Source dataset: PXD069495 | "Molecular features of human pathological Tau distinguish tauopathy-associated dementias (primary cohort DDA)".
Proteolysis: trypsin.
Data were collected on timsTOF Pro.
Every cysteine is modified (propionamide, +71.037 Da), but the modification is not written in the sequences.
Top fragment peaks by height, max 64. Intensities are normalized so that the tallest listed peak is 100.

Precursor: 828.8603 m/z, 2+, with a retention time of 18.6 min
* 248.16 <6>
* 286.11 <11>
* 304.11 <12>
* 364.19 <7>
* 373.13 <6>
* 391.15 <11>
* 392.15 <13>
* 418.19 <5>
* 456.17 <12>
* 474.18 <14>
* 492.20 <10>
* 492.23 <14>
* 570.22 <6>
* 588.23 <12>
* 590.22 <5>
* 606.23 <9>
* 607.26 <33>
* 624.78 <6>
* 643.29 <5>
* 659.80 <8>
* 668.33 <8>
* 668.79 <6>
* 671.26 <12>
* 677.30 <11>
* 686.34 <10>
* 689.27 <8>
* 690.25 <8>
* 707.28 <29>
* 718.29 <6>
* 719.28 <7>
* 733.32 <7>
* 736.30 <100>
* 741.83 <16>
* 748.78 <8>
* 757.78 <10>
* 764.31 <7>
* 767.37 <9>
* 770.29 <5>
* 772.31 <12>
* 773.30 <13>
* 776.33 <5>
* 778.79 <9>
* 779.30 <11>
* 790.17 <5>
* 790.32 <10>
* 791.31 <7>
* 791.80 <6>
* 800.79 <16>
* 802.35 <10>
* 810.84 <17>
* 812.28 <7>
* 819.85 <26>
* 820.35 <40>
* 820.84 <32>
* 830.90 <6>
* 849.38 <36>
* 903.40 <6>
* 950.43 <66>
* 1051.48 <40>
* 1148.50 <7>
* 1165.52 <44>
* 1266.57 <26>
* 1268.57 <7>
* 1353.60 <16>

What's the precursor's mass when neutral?
Applying (m/z − 1.00728) × 2 yields 1655.706 Da.

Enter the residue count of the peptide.
A total of 15 residues.

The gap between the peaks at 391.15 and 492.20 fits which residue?
The difference is 101.05, which corresponds to threonine (T), residue mass 101.05.

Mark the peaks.
248.16: y2, 286.11: b3-H2O, 304.11: b3, 373.13: b4-H2O, 391.15: b4, 418.19: TNTT internal, 474.18: b5-H2O, 492.20: b5, 492.23: y4, 588.23: b6-H2O, 606.23: b6, 607.26: y5, 624.78: y11-H2O^2+, 668.79: y12-NH3^2+, 677.30: y12^2+, 689.27: b7-H2O, 690.25: b7-NH3, 707.28: b7, 718.29: y6-H2O, 719.28: y6-NH3, 736.30: y6, 741.83: y13^2+, 776.33: y14-H2O^2+, 790.32: b8-H2O, 791.31: b8-NH3, 819.85: prec-H2O^2+, 820.35: prec-NH3^2+, 849.38: y7, 903.40: b9-H2O, 950.43: y8, 1051.48: y9, 1148.50: y10-NH3, 1165.52: y10, 1266.57: y11, 1353.60: y12

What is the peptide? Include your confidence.
SSESTNTTIEDEDTK
P(correct): 0.99